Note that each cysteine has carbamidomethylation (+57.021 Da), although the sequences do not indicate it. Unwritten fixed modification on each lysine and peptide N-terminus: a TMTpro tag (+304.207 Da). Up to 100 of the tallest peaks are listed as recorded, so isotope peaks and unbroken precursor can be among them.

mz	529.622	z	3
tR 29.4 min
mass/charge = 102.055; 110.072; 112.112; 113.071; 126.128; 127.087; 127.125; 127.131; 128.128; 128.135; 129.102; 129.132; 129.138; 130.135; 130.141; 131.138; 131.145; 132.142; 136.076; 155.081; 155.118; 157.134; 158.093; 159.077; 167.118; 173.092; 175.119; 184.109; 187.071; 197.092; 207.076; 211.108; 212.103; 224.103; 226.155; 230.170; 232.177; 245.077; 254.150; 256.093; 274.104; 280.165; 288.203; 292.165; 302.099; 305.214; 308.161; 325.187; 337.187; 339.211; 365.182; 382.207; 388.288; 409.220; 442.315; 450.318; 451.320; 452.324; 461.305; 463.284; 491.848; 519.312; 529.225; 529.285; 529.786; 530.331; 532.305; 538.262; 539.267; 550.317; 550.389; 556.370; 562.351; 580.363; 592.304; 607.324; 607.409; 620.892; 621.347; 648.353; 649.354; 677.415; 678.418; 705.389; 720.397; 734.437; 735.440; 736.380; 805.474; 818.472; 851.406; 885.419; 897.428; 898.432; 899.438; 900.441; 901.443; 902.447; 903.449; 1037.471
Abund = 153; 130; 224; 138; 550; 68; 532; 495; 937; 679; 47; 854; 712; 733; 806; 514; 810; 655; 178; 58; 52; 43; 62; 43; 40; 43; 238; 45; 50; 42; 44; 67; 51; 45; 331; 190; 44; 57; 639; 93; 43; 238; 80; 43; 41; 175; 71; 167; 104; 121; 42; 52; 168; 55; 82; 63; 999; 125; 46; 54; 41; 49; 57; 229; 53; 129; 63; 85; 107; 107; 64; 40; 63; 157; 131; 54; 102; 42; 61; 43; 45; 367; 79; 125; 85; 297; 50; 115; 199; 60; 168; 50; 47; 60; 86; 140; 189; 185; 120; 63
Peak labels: 102.055 = imm E | 126.128 = reporter ion | 127.125 = reporter ion | 127.131 = reporter ion | 128.128 = reporter ion | 128.135 = reporter ion | 129.132 = reporter ion | 129.138 = reporter ion | 130.135 = reporter ion | 130.141 = reporter ion | 131.138 = reporter ion | 131.145 = reporter ion | 132.142 = reporter ion | 305.214 = tag ion | 451.320 = y1 | 452.324 = y1 isotope | 463.284 = b2 | 532.305 = b3-H2O | 550.317 = b3 | 550.389 = y2 | 607.409 = y3 | 621.347 = b4 | 736.380 = b5 | 851.406 = b6 | 1037.471 = b8
Top candidate: GTSADDEGVK
ID confidence: 99%
Other candidates: nothing close
Chemical formula: C54[13C]14H113N13[15N]4O25; Calculated monoisotopic mass: 1585.8445 Da; Intensity explained: 57%; Cleavages seen: 8 of 9; Protein match: Vacuolar protein sorting-associated protein 25 (VPS25, Q8VZC9); Observed mass: 1585.844 Da; Residues whose order the peaks leave open: G1-T2

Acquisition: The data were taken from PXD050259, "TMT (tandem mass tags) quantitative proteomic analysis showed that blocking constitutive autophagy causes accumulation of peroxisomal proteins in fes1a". Sample source (organism): Arabidopsis thaliana. Conditions of this sample: material: seedlings; medium: MS solid medium. Proteolysis: trypsin. Spectra from Q Exactive HF, fragmentation method HCD.